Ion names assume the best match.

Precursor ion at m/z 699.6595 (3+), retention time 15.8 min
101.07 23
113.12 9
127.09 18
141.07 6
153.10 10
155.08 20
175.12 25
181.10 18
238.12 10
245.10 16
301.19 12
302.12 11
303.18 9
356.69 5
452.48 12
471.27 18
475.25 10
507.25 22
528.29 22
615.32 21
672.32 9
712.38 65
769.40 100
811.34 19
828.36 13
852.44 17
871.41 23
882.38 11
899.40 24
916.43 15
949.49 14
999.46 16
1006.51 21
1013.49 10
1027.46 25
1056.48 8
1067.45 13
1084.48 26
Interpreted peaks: imm Q (101.07) | internal GP-CO (127.09) | internal GP (155.08) | y1 (175.12) | internal PM[Oxidation] (245.10) | internal GPM[Oxidation] (302.12) | y3 (303.18) | y8(2+) (356.69) | y5 (471.27) | y11-CH4SO(2+) (475.25) | y11(2+) (507.25) | y6 (528.29) | y7 (615.32) | y8 (712.38) | y9 (769.40) | b8-NH3 (811.34) | b8 (828.36) | y10-CH4SO (852.44) | a9 (871.41) | b9-NH3 (882.38) | b9 (899.40) | y10 (916.43) | y11-CH4SO (949.49) | a10 (999.46) | y12-CH4SO (1006.51) | y11 (1013.49) | b10 (1027.46) | a11 (1056.48) | b11-NH3 (1067.45) | b11 (1084.48)
Suggested sequence: [Carbamidomethyl]-QGDRGEAGAQGPM[Oxidation]GPSGPAGAR
Certainty: low, 55%
Close rivals: [Carbamidomethyl]-QGDRGEAGAQGP[Oxidation]MGPSGPAGAR (very low, 15%)

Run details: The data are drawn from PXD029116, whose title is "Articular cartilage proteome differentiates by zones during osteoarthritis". Organism(s): Homo sapiens. Recorded for this sample: material: articular cartilage; extract: middle zone. The digesting enzyme was trypsin. Acquisition was done on Q Exactive.